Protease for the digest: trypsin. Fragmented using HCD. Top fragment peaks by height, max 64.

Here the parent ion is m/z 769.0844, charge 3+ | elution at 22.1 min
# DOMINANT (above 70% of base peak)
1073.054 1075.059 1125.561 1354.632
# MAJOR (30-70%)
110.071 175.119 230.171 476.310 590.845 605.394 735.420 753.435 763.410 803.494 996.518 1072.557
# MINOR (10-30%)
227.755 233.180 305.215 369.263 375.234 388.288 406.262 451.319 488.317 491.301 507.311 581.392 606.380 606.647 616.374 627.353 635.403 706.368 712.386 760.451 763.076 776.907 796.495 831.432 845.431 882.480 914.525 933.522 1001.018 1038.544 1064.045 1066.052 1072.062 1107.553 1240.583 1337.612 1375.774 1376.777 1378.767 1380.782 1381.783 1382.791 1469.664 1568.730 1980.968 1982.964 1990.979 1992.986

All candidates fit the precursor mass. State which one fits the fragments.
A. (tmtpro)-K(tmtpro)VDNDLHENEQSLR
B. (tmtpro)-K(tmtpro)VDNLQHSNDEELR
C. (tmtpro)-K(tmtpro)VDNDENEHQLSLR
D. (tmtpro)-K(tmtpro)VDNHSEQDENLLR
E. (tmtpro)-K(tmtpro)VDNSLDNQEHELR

C - (tmtpro)-K(tmtpro)VDNDENEHQLSLR.

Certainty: near certain
Marked peaks: y1 175.119, y3 375.234, y4 488.317, y5 616.374, y6 753.435, y7 882.480, y8 996.518, y9 1125.561, y10 1240.583, y11 1354.632, y12 1469.664, y13 1568.730, b1(2+) 369.263, b3(2+) 476.310, b5(2+) 590.845, b7(2+) 712.386, b8(2+) 776.907, b9(2+) 845.431, b13(2+) 1066.052, y6-H2O 735.420, y9-H2O 1107.553, y11-NH3 1337.612, b12-NH3(2+) 1001.018, parent-H2O(3+) 763.076, parent-NH3(3+) 763.410, imm. H 110.071, whole tag 305.215